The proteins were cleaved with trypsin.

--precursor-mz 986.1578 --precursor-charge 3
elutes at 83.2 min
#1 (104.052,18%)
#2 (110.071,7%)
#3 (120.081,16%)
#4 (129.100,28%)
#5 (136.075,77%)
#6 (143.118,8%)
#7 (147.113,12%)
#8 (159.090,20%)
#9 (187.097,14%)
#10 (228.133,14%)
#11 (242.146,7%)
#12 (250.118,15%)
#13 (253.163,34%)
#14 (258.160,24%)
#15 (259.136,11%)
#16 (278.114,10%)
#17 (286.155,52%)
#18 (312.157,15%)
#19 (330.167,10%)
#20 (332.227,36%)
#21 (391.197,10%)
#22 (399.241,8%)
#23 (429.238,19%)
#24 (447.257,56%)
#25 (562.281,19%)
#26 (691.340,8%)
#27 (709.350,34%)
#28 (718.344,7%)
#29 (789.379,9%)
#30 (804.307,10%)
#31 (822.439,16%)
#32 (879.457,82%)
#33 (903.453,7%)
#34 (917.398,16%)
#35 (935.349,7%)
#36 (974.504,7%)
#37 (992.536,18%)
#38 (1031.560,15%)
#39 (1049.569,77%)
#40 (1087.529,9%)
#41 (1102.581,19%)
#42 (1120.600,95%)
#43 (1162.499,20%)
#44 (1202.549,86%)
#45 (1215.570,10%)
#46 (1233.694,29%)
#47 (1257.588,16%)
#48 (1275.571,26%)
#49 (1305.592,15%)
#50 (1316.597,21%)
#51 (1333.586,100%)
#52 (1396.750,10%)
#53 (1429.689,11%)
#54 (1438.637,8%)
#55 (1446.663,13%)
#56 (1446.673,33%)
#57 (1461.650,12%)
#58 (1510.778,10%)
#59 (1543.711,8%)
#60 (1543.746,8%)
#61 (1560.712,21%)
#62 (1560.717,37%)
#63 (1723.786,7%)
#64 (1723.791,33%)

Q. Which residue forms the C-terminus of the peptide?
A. Lysine, K.

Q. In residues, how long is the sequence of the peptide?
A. 26 amino acid residues.

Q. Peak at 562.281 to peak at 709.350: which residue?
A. Here the gap is 147.069, a match for phenylalanine (F) with its residue mass of 147.068.

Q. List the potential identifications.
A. VWLSFTHDTDMINYLAGIGLFDN[Deamidated]GKK [probable, 85%] / other [outside chance, 15%]

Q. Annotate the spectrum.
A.
M immonium 104.052
H immonium 110.071
F immonium 120.081
Y immonium 136.075
y1 147.113
W immonium 159.090
int. IN 228.133
int. NY-CO 250.118
a2 258.160
int. NY 278.114
b2 286.155
y3 332.227
int. INY 391.197
b3 399.241
y4 447.257
y5 562.281
y6-H2O 691.340
y6 709.350
y7 822.439
y8 879.457
y9 992.536
y10-H2O 1031.560
y10 1049.569
b9 1087.529
y11-H2O 1102.581
y11 1120.600
b10 1202.549
y12 1233.694
a11 1305.592
b11 1333.586
y13 1396.750
b12 1446.673
y14 1510.778
b13-NH3 1543.711
b13 1560.717
b14 1723.786

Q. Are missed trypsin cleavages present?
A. 1 altogether: after K25.

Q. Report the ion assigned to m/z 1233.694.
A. m/z: 1233.694 | Ion: y12 | Description: the last 12 residues (LAGIGLFDNGKK), charge 1+

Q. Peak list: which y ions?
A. y1, y3, y4, y5, y6, y7, y8, y9, y10, y11, y12, y13 and y14.